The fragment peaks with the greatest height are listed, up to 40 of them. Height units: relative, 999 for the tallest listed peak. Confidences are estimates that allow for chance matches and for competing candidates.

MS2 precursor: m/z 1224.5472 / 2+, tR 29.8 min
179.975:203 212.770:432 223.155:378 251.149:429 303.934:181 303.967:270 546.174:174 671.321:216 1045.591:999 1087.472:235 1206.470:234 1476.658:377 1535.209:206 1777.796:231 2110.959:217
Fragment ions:
  251.149 b2
  223.155 a2
  1476.658 y13
  1087.472 b10
  1777.796 y16
  671.321 b6
Candidate: HITGFDSVDDESKHSGHMFSSK (prob. 60%)
Precursor neutral mass: 2447.080 Da

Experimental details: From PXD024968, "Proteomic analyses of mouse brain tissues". Taxonomy: Mus musculus. The digestion used trypsin. Fragment spectra were generated by HCD and measured on Q Exactive HF.